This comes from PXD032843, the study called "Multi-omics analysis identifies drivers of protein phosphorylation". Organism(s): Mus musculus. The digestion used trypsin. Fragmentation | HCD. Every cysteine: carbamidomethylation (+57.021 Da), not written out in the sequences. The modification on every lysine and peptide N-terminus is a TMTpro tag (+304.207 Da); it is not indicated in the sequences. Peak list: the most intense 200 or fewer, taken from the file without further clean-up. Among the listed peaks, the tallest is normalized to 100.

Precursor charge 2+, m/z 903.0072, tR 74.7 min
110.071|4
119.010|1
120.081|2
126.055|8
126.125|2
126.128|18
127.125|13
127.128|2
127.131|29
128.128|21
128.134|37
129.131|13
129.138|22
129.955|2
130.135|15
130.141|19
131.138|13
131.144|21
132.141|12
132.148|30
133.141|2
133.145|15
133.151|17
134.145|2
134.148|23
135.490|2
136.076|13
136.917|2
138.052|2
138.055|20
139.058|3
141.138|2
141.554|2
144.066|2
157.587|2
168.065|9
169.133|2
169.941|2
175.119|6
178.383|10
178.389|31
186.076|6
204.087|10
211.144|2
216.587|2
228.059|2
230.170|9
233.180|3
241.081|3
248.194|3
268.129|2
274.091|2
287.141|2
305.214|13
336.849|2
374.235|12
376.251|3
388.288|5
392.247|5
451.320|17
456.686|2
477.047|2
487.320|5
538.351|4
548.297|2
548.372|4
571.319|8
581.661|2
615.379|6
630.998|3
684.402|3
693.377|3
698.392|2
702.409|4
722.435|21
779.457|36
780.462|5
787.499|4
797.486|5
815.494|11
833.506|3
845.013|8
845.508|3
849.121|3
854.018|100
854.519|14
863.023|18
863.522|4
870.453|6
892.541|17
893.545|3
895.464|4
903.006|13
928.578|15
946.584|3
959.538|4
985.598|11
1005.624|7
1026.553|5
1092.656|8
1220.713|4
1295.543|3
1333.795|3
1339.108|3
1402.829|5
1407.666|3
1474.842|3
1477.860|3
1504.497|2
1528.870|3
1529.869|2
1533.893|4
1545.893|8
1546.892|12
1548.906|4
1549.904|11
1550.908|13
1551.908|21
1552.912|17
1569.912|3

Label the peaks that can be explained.
precursor-H3PO4 2+	854.02
tag reporter	128.13
y5	779.46
tag reporter	132.15
tag reporter	127.13
tag reporter	134.15
tag reporter	129.14
tag reporter	131.14
tag reporter	128.13
y4	722.44
tag reporter	130.14
tag reporter	126.13
y1	451.32
y6	892.54
tag reporter	133.15
tag reporter	130.14
b6-H3PO4	928.58
tag reporter	133.15
precursor-H3PO4 2+ isotope	854.52
tag reporter	131.14
tag reporter	129.13
tag reporter	127.13
whole tag	305.21
precursor 2+	903.01
tag reporter	132.14
b5-H3PO4	815.49
b7-H3PO4	985.60
y8	1092.66
y7	1005.62
b3-H3PO4	615.38
b2-H3PO4	487.32
b6	1026.55
y5 isotope	780.46
y9	1220.71
b5-H2O	895.46
y2	538.35
b4-H3PO4	702.41
y10	1333.80
y6 isotope	893.55
tag reporter	126.13
tag reporter	133.14
tag reporter	127.13
tag reporter	134.15

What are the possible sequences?
S(+79.97)LQSLLGPSSK [near certain, 99%]